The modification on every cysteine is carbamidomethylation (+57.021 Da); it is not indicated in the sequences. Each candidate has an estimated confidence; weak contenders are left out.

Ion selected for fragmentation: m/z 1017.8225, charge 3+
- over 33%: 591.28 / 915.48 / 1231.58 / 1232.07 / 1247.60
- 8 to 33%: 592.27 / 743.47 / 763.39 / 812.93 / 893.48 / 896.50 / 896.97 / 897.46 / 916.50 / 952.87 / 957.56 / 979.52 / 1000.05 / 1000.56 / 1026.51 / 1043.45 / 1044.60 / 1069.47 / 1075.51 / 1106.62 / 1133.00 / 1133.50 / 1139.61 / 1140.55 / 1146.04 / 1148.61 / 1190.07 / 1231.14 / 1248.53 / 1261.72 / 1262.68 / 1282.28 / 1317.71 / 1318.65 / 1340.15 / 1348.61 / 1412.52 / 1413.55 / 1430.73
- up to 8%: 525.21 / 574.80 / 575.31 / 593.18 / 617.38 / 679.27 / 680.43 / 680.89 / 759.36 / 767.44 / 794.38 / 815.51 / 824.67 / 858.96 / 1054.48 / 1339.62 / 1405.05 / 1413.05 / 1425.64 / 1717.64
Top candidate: SYGLPFQWPAAVEAESAGFQPQVPESMK, probability 0.90
Modified residues: none
Theoretical neutral mass: 3050.4484 Da
Cleavages seen: 8 of 27
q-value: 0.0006
From protein: Ribonuclease R (rnr, A0A1E7YRK5)
Organism: Acidithiobacillus caldus
Precursor neutral mass: 3050.446 Da
Stretches of unproven order: S1-W8, P9-A10, A11-V12, E13-S16, G18-F19, P21-V23, P24-K28
Annotation: 591.28 = y5; 592.27 = y5+i; 794.38 = y15-18^2; 897.46 = y8-18; 915.48 = y8; 916.50 = y8+i; 952.87 = y18^2; 979.52 = b8; 1026.51 = y9-17; 1043.45 = y9; 1069.47 = b20^2; 1231.58 = b23^2; 1247.60 = y11; 1248.53 = y11+i; 1317.71 = b12; 1318.65 = y12

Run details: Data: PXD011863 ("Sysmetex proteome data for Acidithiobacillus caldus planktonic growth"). organism=Acidithiobacillus caldus. Experimental condition: material: planktonic cells. The proteins were cleaved with trypsin. Source instrument: LTQ Orbitrap Elite. Fragment m/z values are accurate only to about 0.5.